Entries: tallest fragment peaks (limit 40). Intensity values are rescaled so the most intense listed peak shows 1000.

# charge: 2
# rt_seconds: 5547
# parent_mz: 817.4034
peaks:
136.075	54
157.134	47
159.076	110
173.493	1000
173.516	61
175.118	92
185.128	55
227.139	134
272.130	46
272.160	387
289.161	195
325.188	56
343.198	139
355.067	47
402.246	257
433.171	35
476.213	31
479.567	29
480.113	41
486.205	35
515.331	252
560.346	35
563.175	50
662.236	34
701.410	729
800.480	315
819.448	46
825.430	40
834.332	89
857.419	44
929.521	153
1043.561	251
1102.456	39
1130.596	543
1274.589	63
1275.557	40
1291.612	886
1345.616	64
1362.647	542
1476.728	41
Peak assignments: 157.134: int AL-CO; 159.076: b2; 175.118: y1; 185.128: int AL; 272.160: b3; 289.161: y2; 325.188: b4-H2O; 343.198: b4; 402.246: y3; 486.205: b5-H2O; 515.331: y4; 701.410: y5; 800.480: y6; 834.332: b8; 929.521: y7; 1043.561: y8; 1102.456: b10-NH3; 1130.596: y9; 1274.589: y10-NH3; 1291.612: y10; 1345.616: y11-NH3; 1362.647: y11
Candidates, best first:
1. SALAC[Carboxymethyl]SNEVWLLNR, very high
Modifications: carboxymethylation on C5 | Theoretical neutral mass: 1632.7930 Da | Precursor error: -0.5 ppm | Intensity explained: 75% | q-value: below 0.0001

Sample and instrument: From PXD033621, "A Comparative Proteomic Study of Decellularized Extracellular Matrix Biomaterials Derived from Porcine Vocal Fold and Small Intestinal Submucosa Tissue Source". Material from Sus scrofa was analysed. The sample: material: vocal fold; treatment: decellularized. Protein cleavage by trypsin. These spectra were measured on Orbitrap Fusion.